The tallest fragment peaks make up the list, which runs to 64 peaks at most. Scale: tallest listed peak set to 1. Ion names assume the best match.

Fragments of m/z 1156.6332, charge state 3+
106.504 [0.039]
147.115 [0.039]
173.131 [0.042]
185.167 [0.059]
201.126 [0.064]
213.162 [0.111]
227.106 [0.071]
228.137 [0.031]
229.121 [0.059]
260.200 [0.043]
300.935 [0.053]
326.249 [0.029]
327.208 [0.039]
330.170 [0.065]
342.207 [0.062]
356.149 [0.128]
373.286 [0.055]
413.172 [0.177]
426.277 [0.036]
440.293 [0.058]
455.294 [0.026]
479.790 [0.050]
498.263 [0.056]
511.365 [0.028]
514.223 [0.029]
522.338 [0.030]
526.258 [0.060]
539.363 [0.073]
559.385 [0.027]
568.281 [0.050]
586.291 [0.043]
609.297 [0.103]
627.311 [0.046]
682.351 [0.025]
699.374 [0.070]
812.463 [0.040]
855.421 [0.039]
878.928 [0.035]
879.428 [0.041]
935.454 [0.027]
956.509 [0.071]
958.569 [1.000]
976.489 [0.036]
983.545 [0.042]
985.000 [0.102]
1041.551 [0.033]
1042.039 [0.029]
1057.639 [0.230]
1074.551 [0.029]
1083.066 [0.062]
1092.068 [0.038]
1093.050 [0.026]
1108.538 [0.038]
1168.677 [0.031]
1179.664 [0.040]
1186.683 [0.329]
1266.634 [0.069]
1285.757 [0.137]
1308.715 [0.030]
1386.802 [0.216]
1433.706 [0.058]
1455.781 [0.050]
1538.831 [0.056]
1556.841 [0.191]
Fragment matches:
* 147.12 = y1+
* 260.20 = y2+
* 373.29 = y3+
* 559.39 = y5+
* 958.57 = y9+
* 479.79 = y9++
* 1057.64 = y10+
* 1186.68 = y11+
* 1285.76 = y12+
* 1386.80 = y13+
* 213.16 = b2+
* 326.25 = b3+
* 440.29 = b4+
* 539.36 = b5+
* 983.55 = b9+
* 1179.66 = b11+
* 1308.72 = b12+
* 1455.78 = b13+
* 1556.84 = b14+
* 985.00 = b18++
* 1041.55 = b19++
* 1092.07 = b20++
* 1168.68 = y11-H2O+
* 522.34 = b5-NH3+
* 1538.83 = b14-H2O+
* 976.49 = b18-NH3++
* 1083.07 = b20-H2O++
* 185.17 = a2+
* 511.37 = a5+
* 173.13 = int TV-CO
* 201.13 = int TV
* 227.11 = int PE
* 228.14 = int LN
* 229.12 = int VE
* 327.21 = int VLN
* 330.17 = int TVE
* 356.15 = int PEE
* 413.17 = int PEEG
* 426.28 = int VLNV
* 526.26 = int PEEGI
* 586.29 = int PSNTSV
* 627.31 = int PEEGIT
Putative peptide: LVLNVGYSHPVEFTPEEGITVEVPSNTSVIIK
Match probability: 99%
Could also be: n/a
Mods: none | Share of listed intensity explained: 80% | Bonds covered: 19 of 31 | Order not fixed by the main ion series: L1-V2, G6-H9, P10-V11, P15-G18, P24-T27, S28-V29

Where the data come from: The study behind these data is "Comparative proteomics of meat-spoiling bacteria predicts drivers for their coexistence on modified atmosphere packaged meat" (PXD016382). Sample details: material: bacterial cells; medium: meat simulation medium; time: exponential growth phase. Proteolysis: trypsin. Which instrument and fragmentation? Q Exactive HF-X and HCD.